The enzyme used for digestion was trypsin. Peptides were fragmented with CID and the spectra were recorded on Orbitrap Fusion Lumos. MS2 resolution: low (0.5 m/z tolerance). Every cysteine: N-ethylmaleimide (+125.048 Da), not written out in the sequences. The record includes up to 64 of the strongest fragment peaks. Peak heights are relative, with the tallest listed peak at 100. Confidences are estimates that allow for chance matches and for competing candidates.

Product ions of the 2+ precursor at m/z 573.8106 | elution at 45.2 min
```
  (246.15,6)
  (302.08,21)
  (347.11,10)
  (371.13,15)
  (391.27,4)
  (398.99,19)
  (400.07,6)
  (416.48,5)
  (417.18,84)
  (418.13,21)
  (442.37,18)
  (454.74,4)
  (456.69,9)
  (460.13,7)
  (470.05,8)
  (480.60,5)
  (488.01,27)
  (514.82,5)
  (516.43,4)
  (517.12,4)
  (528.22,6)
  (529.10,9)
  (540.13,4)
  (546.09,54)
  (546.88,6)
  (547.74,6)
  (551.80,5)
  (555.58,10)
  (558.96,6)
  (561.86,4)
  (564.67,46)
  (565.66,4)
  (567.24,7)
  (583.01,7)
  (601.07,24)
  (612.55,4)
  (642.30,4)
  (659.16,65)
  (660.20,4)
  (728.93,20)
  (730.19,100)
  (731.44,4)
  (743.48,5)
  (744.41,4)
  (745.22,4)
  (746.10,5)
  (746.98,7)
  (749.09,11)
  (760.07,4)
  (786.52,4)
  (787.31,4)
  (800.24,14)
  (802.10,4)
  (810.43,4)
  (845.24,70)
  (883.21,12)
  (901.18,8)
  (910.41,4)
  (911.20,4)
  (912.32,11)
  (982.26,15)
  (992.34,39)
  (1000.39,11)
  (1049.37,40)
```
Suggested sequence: PGFDAIQATVK (0.99)
Modified residues: none; Elemental formula: C52H83N13O16; Precursor mass error: -1.2 ppm; Bonds covered: 10 of 10; Order not fixed by the main ion series: none
Assignments: 730.19 (y7), 417.18 (b4), 845.24 (y8), 659.16 (y6), 546.09 (y5), 564.67 (precursor-H2O++), 1049.37 (y10), 992.34 (y9), 488.01 (b5), 601.07 (b6), 302.08 (b3), 728.93 (b7), 398.99 (b4-H2O), 982.26 (b10-H2O), 800.24 (b8), 883.21 (b9-H2O), 1000.39 (b10), 347.11 (y3), 529.10 (y5-NH3), 470.05 (b5-H2O), 901.18 (b9), 583.01 (b6-H2O), 528.22 (y5-H2O), 246.15 (y2), 660.20 (y6 iso1)